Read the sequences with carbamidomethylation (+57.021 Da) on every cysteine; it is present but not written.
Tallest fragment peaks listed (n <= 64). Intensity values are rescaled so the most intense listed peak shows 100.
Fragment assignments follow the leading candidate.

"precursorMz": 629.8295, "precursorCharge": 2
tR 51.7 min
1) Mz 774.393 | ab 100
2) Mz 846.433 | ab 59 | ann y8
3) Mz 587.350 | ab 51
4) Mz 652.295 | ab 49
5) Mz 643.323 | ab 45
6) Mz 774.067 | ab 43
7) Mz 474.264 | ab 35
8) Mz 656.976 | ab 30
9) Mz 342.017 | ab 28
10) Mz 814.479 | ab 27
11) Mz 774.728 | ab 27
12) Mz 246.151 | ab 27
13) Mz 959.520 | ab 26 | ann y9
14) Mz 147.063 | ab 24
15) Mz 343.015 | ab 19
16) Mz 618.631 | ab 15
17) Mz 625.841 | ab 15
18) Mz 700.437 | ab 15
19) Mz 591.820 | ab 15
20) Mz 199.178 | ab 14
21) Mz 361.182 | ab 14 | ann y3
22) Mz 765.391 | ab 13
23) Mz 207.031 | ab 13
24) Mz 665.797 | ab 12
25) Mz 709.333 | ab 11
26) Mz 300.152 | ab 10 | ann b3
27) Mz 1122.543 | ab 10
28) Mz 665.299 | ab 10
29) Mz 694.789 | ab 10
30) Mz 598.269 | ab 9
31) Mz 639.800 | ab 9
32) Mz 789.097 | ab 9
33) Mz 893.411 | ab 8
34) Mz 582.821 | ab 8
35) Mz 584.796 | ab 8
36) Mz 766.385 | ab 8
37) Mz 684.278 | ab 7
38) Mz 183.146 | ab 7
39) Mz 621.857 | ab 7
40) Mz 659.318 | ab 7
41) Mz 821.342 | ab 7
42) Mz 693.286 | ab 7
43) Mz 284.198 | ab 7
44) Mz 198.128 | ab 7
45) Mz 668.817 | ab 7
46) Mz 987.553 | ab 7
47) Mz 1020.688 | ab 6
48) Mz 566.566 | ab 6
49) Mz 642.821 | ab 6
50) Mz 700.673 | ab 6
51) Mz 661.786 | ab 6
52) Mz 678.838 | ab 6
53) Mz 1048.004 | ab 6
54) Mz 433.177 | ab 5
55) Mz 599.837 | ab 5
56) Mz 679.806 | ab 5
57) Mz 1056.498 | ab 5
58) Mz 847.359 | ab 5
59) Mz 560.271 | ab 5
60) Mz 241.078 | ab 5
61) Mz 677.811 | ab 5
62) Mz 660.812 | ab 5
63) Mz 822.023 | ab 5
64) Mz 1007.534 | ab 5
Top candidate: EGLIATDVVADR (probable)
Molecular formula: C53H91N15O20
Precursor mass error: -9.6 ppm
Source protein: TrmB family transcriptional regulator (CPM_0527, A0A1N5TG71)
Observed mass: 1257.644 Da
Order not shown by the fragments: E1-L3, A5-V9, A10-R12

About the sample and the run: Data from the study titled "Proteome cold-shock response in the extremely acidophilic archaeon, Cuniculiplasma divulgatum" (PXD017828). Species: Cuniculiplasma divulgatum. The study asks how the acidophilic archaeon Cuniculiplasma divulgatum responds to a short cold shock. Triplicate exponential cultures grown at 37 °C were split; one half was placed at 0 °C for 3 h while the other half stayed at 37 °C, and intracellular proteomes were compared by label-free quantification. Recorded for this sample: strain: S5 (JCM 30642T); material: cells; medium: modified DSMZ medium 88. Protease: trypsin.